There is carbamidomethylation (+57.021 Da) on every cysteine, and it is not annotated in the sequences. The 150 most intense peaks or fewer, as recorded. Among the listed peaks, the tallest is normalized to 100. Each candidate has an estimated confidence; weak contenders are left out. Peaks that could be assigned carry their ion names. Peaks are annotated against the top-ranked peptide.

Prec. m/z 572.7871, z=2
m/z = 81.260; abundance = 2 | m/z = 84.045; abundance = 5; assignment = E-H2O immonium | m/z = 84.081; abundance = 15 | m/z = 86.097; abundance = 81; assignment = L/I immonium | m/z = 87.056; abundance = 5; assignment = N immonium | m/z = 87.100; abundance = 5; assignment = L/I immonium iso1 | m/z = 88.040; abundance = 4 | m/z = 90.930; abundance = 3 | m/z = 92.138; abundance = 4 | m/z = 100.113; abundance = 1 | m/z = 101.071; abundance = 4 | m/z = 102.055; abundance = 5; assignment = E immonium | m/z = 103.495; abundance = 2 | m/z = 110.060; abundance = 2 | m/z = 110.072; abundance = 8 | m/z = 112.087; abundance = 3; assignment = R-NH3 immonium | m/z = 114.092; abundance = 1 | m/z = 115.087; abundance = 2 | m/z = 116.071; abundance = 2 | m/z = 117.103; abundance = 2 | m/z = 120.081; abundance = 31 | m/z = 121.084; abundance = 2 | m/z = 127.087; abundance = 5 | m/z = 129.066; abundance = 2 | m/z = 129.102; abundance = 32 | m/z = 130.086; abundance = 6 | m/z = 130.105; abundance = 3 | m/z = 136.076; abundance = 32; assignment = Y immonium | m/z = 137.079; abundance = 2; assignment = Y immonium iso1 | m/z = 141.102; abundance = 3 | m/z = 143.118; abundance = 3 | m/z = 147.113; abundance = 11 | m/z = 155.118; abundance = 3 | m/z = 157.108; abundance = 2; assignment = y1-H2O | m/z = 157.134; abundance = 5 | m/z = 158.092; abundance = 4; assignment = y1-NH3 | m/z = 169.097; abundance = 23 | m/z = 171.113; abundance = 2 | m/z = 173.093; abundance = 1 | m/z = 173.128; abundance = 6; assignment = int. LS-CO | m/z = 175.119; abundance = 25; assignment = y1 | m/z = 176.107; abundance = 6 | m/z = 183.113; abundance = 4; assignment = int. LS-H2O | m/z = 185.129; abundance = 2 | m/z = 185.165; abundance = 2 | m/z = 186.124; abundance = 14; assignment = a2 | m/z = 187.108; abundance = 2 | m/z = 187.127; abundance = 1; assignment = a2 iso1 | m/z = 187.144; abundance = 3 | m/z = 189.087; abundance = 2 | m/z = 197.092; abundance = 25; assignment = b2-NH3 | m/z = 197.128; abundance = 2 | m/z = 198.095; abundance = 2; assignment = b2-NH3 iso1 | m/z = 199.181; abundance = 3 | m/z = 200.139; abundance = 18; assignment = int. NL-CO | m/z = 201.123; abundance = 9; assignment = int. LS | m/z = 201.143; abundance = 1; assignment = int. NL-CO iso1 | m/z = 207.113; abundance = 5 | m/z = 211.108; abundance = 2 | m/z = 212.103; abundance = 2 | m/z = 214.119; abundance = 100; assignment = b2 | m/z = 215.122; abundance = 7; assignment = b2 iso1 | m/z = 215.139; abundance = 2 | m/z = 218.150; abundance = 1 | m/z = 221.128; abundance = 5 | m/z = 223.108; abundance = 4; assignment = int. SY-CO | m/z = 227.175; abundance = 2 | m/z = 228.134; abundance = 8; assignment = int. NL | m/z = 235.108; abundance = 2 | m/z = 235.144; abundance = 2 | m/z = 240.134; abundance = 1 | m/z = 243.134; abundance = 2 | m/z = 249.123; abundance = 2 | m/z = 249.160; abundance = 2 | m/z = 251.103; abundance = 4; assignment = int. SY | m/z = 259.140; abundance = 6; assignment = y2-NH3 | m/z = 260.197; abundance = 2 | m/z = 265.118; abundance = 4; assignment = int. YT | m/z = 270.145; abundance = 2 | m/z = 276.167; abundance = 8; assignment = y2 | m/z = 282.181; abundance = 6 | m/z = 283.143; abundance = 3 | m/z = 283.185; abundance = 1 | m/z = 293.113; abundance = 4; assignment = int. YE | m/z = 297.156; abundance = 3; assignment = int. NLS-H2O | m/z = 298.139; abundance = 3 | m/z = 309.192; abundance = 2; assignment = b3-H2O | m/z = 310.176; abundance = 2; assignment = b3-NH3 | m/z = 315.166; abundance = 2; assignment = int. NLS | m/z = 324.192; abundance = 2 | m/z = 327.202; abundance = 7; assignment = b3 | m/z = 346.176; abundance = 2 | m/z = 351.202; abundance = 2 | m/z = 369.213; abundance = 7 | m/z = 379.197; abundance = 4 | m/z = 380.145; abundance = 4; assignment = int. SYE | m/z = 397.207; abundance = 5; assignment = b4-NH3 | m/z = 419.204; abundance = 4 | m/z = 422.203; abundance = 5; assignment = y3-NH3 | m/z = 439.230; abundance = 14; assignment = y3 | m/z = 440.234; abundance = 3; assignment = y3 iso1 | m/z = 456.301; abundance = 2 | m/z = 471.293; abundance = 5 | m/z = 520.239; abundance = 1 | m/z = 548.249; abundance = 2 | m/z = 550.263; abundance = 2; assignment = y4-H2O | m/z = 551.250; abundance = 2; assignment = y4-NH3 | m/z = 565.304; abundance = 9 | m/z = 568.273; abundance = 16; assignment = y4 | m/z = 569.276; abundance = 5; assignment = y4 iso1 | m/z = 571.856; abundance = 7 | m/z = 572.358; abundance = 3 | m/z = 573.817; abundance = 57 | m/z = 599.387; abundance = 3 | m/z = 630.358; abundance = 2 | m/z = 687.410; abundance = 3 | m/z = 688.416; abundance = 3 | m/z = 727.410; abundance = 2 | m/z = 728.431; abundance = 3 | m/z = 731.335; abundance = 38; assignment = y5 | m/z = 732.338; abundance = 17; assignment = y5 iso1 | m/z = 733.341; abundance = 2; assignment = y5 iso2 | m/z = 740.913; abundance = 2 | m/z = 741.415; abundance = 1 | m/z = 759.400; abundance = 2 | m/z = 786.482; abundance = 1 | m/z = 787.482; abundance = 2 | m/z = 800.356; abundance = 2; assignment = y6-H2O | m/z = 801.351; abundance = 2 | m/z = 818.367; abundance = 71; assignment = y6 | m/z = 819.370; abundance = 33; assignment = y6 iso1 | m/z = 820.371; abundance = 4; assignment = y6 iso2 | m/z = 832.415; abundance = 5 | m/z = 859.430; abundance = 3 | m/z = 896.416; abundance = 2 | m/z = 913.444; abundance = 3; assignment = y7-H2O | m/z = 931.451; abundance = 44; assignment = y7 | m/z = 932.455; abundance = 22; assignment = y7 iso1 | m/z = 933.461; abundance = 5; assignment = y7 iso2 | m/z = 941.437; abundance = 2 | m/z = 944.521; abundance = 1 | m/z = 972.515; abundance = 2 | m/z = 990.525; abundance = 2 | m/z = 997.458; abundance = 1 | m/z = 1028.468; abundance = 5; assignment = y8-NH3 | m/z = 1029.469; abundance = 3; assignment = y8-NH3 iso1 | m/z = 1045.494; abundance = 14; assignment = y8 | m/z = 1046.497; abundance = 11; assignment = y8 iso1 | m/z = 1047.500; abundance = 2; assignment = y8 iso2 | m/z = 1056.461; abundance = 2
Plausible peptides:
* VNLSYEYTR: 99%
Molecular formula: C51H77N13O17
Theoretical neutral mass: 1143.5560 Da
Precursor mass error: +3.2 ppm
Intensity explained: 65%
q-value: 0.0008
From protein: Malic protein NAD-binding protein (Cthe_0344, A3DCA3)
Protein positions: 51-59
Residues the ladder does not order: none

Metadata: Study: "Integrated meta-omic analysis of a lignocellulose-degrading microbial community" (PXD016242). The sample: organism: SEM1b microbial consortium (Ruminiclostridium thermocellum, Coprothermobacter proteolyticus, Methanothermobacter thermautotrophicus and others); material: cells from culture; medium: spruce cellulose medium; time: 23 h. Protein digestion was performed with trypsin. Instrument: Q Exactive (fragmentation by HCD).